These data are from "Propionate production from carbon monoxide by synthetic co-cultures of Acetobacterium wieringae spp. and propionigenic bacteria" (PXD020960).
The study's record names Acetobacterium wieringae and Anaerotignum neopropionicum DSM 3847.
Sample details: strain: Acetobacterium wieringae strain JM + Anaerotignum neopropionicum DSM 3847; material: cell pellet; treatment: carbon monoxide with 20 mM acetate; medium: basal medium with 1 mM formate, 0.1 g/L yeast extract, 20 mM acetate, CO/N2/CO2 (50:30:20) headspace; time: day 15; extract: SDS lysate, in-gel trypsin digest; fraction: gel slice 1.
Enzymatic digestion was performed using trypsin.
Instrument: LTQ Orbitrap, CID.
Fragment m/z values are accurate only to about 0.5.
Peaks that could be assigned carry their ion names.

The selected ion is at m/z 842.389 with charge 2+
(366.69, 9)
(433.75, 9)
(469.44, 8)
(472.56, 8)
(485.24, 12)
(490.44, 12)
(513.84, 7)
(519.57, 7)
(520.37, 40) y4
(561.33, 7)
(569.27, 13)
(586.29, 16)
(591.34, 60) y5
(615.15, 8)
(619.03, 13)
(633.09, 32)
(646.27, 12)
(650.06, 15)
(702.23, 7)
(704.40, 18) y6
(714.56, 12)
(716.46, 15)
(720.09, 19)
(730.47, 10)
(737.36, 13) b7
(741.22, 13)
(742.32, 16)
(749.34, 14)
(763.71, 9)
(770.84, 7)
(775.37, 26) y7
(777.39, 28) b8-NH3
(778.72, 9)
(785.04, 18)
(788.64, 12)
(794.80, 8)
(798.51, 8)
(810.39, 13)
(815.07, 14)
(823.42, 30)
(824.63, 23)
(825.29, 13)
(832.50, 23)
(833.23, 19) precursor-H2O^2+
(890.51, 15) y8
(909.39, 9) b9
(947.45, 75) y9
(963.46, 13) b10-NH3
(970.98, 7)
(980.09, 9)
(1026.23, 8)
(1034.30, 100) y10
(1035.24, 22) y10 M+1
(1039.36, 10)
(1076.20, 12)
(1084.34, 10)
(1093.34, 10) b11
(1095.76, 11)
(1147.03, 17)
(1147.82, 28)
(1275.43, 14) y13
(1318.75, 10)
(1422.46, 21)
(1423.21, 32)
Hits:
- NM[+15.9949]FGALSGDAIASEER, confident, 99%
Elemental formula: C69H110N20O27S; Monoisotopic mass: 1682.7570 Da; Cleavages seen: 8 of 15; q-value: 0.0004; Protein match: Flavo-diiron protein FprA1 (fprA1, A0A136WHT4); Location: 500-515; Species: Anaerotignum neopropionicum; Order not fixed by the main ion series: N1-F3, G4-L6, S13-R16